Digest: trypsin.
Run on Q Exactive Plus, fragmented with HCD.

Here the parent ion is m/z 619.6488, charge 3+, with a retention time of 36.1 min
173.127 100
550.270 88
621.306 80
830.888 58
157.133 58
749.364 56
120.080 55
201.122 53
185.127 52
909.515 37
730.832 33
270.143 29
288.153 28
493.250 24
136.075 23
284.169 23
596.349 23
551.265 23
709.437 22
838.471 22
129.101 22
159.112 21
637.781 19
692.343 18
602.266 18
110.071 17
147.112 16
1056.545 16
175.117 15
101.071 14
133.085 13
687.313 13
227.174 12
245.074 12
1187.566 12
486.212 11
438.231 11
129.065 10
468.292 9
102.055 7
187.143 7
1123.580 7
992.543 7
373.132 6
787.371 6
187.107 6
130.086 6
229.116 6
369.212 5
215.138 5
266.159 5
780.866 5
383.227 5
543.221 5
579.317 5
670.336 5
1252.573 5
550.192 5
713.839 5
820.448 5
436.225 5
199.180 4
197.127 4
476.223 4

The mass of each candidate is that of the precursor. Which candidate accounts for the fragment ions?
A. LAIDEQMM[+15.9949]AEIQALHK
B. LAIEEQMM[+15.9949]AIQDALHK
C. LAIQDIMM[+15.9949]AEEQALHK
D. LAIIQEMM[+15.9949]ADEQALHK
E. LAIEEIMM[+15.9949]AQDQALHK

The peptide is LAIDEQMM[+15.9949]AEIQALHK (A).

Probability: 95%
Marked peaks: 147.112 (y1+), 284.169 (y2+), 468.292 (y4+), 596.349 (y5+), 709.437 (y6+), 838.471 (y7+), 909.515 (y8+), 1056.545 (y9+), 185.127 (b2+), 670.336 (b6+), 129.101 (y1-H2O+), 130.086 (y1-NH3+), 266.159 (y2-H2O+), 579.317 (y5-NH3+), 992.543 (y9-CH4SO+), 1123.580 (y10-CH4SO+), 713.839 (y12-H2O++), 157.133 (a2+), 373.132 (internal DEQ), 101.071 (imm(Q)), 102.055 (imm(E)), 110.071 (imm(H))